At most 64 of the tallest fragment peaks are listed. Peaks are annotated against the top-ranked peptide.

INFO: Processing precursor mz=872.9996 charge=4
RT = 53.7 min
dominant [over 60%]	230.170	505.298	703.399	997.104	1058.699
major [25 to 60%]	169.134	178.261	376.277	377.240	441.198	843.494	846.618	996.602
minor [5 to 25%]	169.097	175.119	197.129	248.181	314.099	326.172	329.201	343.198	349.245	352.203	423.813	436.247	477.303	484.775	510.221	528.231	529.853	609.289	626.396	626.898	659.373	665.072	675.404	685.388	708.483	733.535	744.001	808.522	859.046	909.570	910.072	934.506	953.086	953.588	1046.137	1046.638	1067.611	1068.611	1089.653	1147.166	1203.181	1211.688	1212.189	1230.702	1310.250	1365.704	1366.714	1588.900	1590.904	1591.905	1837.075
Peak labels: 505.298 b2, 230.170 cleaved tag, 703.399 b4, 997.104 y12 2+ isotope, 1058.699 y5, 996.602 y12 2+, 846.618 y3, 169.134 int(PV-CO), 441.198 int(PVED), 376.277 y1, 377.240 b1, 953.588 y11 2+ isotope, 1212.189 y16 2+ isotope, 197.129 int(PV), 423.813 y3 2+, 326.172 int(PVE), 685.388 b4-H2O, 953.086 y11 2+, 910.072 y10 2+ isotope, 859.046 y9 2+, 744.001 y7 2+, 675.404 a4, 1046.638 y13 2+ isotope, 1089.653 y14 2+, 609.289 int(PAPVED), 909.570 y10 2+, 1211.688 y16 2+, 1147.166 y15 2+, 529.853 y5 2+, 1068.611 b8 isotope, 1067.611 b8, 477.303 a2, 708.483 y6 2+, 528.231 int(PVEDS), 1203.181 y16-NH3 2+, 808.522 y8 2+, 733.535 y2, 1046.137 y13 2+, 169.097 int(PA), 349.245 a1
Hits:
1) (tmt)-FQPTPAPVEDSVSSTTEAK(tmt)PDLK(tmt)K(tmt) (99%)
Mods: a TMT 6/10/11-plex tag on the N-terminus, a TMT 6/10/11-plex tag on K19, a TMT 6/10/11-plex tag on K23 and a TMT 6/10/11-plex tag on K24 | Share of listed intensity explained: 77% | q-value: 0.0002 | Order not shown by the fragments: P3-T4, P5-V8, P20-D21

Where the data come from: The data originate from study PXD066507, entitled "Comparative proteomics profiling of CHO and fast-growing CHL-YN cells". Sample origin: Cricetulus griseus. The sample: tmt channels: CHO-K1-IgG cells, CHL-YN-IgG cells, lung tissue (triplicates); fraction: 12. Peptides were generated by digestion with trypsin. The peptide ions were fragmented by HCD; the mass spectrometer was Orbitrap Fusion Lumos.